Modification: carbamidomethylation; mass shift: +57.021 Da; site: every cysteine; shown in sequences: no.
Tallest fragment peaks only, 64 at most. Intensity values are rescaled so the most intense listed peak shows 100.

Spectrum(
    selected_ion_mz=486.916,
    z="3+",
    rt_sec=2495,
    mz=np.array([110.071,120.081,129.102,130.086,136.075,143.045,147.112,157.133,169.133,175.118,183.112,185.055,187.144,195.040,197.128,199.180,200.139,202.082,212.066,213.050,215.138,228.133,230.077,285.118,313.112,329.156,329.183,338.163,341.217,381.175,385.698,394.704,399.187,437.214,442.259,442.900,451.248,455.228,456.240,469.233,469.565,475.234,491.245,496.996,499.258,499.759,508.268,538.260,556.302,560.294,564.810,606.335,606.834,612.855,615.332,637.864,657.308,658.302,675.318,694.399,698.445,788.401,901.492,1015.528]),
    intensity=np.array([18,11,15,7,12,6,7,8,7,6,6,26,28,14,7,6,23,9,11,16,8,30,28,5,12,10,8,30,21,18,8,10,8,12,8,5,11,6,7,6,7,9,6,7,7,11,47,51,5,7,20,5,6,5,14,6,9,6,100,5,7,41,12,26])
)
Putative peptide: DNTINLIHTFRD 0.99
Intensity explained: 72%
Backbone bonds with an ion: 8 of 11
From protein: Actin-related protein 2/3 complex subunit 2 (ARPC2, O15144)
Protein's organism: Homo sapiens
Residues the ladder does not order: D1-N2, F10-D12
Fragment annotation: [(110.071, "H immonium"), (120.081, "F immonium"), (187.144, "internal TI-CO"), (197.128, "internal TI-H2O"), (200.139, "internal IN-CO"), (202.082, "a2"), (212.066, "b2-H2O"), (213.050, "b2-NH3"), (215.138, "internal TI"), (228.133, "internal IN"), (230.077, "b2"), (313.112, "b3-H2O"), (329.156, "y5-H2O^2+"), (329.183, "internal NTI"), (338.163, "y5^2+"), (341.217, "internal INL"), (385.698, "y6-H2O^2+"), (394.704, "y6^2+"), (437.214, "y3"), (451.248, "y7^2+"), (499.258, "y8-H2O^2+"), (499.759, "y8-NH3^2+"), (508.268, "y8^2+"), (538.260, "y4"), (556.302, "y9-NH3^2+"), (564.810, "y9^2+"), (615.332, "y10^2+"), (657.308, "y5-H2O"), (675.318, "y5"), (788.401, "y6"), (901.492, "y7"), (1015.528, "y8")]

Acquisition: Derived from Homo sapiens. Peptides were fragmented with HCD.